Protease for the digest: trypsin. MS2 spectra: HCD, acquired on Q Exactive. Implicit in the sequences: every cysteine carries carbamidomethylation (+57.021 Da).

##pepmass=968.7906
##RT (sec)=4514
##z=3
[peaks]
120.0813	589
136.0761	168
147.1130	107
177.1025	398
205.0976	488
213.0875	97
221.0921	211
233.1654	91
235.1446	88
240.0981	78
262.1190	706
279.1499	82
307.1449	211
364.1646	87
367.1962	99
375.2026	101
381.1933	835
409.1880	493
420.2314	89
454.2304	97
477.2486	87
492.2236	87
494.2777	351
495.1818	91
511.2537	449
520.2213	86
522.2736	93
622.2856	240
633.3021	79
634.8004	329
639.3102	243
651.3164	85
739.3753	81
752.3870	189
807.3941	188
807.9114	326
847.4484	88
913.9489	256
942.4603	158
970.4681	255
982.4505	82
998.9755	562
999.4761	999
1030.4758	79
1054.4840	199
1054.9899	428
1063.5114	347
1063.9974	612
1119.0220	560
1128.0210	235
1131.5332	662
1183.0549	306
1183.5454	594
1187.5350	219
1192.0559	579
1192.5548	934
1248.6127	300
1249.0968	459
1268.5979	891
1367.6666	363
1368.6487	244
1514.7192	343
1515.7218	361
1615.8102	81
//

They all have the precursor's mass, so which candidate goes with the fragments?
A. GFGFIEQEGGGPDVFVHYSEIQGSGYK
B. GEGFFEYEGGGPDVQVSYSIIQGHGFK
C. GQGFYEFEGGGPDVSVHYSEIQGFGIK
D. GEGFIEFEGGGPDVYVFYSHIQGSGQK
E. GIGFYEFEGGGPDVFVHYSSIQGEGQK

The answer is A. The b and y ion matches total 21 for A, 1 for B, 1 for C, 1 for D and 2 for E.

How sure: firm, 99%
Fragment annotation:
120.0813 immonium F
136.0761 immonium Y
147.1130 y1
177.1025 a2
205.0976 b2
213.0875 int. PD
221.0921 int. GY
262.1190 b3
367.1962 y3
381.1933 a4
409.1880 b4
454.2304 y4
494.2777 a5
511.2537 y5
522.2736 b5
622.2856 y6-NH3
633.3021 b6-H2O
634.8004 y11²⁺
639.3102 y6
651.3164 b6
752.3870 y7
807.3941 y14²⁺
970.4681 y18²⁺
998.9755 y19²⁺
999.4761 y19²⁺+i
1054.4840 y20-H2O²⁺
1054.9899 y20-NH3²⁺
1063.5114 y20²⁺
1119.0220 y21-NH3²⁺
1131.5332 y10
1183.0549 y22-H2O²⁺
1183.5454 y22-NH3²⁺
1192.0559 y22²⁺
1192.5548 y22²⁺+i
1268.5979 y11
1367.6666 y12
1514.7192 y13
1515.7218 y13+i